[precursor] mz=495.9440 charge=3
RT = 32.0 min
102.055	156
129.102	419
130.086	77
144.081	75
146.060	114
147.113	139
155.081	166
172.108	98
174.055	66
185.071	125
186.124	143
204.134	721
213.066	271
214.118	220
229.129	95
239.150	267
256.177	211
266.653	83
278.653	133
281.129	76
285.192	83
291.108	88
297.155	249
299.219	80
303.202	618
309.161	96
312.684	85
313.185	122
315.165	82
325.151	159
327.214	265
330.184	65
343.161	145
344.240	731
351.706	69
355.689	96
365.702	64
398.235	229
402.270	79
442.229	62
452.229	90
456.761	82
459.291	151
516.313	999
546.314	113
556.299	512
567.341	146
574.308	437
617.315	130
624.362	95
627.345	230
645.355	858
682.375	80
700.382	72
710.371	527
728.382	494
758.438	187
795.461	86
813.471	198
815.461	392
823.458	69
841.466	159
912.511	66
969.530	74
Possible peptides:
#1 VRAW(kyn)GPGLEGGVVGK, probability 90%
PTMs: oxidation to kynurenine on W4; Elemental formula: C66H108N20O19; Theoretical neutral mass: 1484.8100 Da; Intensity explained: 72%; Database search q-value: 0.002; Protein's organism: Homo sapiens; Measured neutral mass: 1484.810 Da; Order taken from the database: V1-R2
Annotated peaks: 516.31 (y6+) | 645.36 (y7+) | 204.13 (y2+) | 303.20 (y3+) | 710.37 (b7-H2O+) | 556.30 (b5-H2O+) | 728.38 (b7+) | 574.31 (b5+) | 129.10 (y1-H2O+) | 815.46 (y9+) | 239.15 (b2-NH3+) | 327.21 (b3+) | 627.35 (y7-H2O+) | 214.12 (int GGV) | 256.18 (b2+) | 813.47 (a8+) | 758.44 (y8+) | 155.08 (int GP) | 841.47 (b8+) | 102.06 (imm. E) | 459.29 (y5+) | 343.16 (int EGGV) | 186.12 (y2-H2O+) | 147.11 (y1+) | 278.65 (b5-H2O++) | 313.19 (int GGVV) | 546.31 (a5+) | 355.69 (b7-H2O++) | 285.19 (y3-H2O+) | 456.76 (y10++) | 299.22 (a3+) | 402.27 (y4+) | 130.09 (y1-NH3+) | 969.53 (y11+) | 823.46 (b8-H2O+) | 912.51 (y10+)

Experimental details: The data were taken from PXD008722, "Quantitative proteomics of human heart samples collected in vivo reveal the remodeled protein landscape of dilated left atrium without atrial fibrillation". Sample: Homo sapiens. Recorded for this sample: material: right atrium biopsy; clinical group: mitral valve regurgitation; fraction: 1. Digestion of the proteins employed trypsin. Peptides were fragmented with HCD and the spectra were recorded on Q Exactive.